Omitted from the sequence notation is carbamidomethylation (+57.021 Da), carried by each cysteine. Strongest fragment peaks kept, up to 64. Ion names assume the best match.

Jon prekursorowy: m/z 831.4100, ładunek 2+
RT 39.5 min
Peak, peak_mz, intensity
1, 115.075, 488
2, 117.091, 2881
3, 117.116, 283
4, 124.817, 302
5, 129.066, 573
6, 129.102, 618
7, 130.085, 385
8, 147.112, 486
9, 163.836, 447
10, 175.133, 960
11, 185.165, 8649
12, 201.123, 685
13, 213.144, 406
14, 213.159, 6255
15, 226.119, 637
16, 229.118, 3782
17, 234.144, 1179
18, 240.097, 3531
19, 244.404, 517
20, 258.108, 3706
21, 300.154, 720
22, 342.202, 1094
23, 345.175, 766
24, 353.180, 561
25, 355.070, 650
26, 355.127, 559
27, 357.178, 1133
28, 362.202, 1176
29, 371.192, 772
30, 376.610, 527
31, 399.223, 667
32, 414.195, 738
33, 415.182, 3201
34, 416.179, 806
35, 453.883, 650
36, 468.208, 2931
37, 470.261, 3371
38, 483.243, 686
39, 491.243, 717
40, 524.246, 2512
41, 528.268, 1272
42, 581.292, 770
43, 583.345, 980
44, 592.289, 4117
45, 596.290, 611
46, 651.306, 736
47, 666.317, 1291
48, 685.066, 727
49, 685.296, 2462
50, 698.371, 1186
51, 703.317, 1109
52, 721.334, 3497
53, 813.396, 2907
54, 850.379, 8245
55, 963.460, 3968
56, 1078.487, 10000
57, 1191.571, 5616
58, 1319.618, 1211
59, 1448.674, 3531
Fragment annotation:
y1 +K: 147.112
y2 +S: 234.144
y3 +Q: 362.202
y4 +E: 491.243
y5 +T: 592.289
y6 +E: 721.334
y7 +E: 850.379
y8 +I: 963.460
y9 +D: 1078.487
y10 +L: 1191.571
y10++: 596.290
y11 +Q: 1319.618
y12 +E: 1448.674
b2 +LV: 213.159
b3 +E: 342.202
b4 +Q: 470.261
b5 +L: 583.345
b6 +D: 698.371
y1-H2O: 129.102
y1-NH3: 130.085
y3-NH3: 345.175
y6-H2O: 703.317
y11-H2O++: 651.306
a2: 185.165
int(VE-CO): 201.123
int(VE): 229.118
int(EQ-H2O): 240.097
int(EQ): 258.108
int(EQL-H2O): 353.180
int(VEQ): 357.178
int(EQL): 371.192
Best candidate: LVEQLDIEETEQSK picked at isotope +1
Estimated confidence: 0.90
Intensity explained: 73%
Backbone bonds with an ion: 12 of 13
Species: Homo sapiens
Order taken from the database: L1-V2

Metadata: Derived from Homo sapiens. Digestion was done with trypsin. Acquired with HCD fragmentation.